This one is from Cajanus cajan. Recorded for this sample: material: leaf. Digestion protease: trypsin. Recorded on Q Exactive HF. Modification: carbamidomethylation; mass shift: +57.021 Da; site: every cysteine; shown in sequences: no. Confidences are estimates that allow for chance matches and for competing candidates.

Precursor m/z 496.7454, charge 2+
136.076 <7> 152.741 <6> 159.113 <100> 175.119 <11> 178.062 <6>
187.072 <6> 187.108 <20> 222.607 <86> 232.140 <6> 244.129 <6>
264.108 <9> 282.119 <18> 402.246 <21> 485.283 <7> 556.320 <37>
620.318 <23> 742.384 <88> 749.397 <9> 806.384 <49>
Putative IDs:
* SVGEAM(ox)AVGR	near certain, 99%
Modified residues: oxidation on M6 | Bond coverage: 6 of 9 | Precursor neutral mass: 991.476 Da | Order not fixed by the main ion series: S1-V2, A5-M6, A7-V8
Peaks accounted for:
136.076 <7> [?] 152.741 <6> [?] 159.113 <100> [a2] 175.119 <11> [y1] 178.062 <6> [?]
187.072 <6> [int. GE] 187.108 <20> [b2] 222.607 <86> [?] 232.140 <6> [y2] 244.129 <6> [b3]
264.108 <9> [?] 282.119 <18> [?] 402.246 <21> [y4] 485.283 <7> [y5-CH4SO] 556.320 <37> [y6-CH4SO]
620.318 <23> [y6] 742.384 <88> [y8-CH4SO] 749.397 <9> [?] 806.384 <49> [y8]